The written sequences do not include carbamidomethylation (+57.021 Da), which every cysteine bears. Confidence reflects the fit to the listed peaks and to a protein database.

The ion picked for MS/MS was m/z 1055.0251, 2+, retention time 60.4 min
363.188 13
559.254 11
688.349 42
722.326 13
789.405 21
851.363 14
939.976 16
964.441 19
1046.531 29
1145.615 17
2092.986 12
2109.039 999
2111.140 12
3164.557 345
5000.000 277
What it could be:
1) MVQEAYELVEKTPDLDTK, 90%
Mods: none | Calculated monoisotopic mass: 2108.0347 Da | Precursor error: +0.4 ppm | Backbone bonds with an ion: 9 of 17 | Order taken from the database: M1-V2, Q3-A5, E10-K11, P13-L15, D16-K18
Identified fragments: 363.19: y3, 688.35: y6, 789.41: y7, 1046.53: y9, 1145.62: y10, 939.98: y16^2, 559.25: b5, 722.33: b6, 851.36: b7, 964.44: b8, 2109.04: p

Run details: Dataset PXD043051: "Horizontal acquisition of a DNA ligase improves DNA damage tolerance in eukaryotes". Species: Adineta vaga. Conditions of this sample: material: whole animal soluble protein extract. The sample was digested using trypsin. MS used: timsTOF Pro.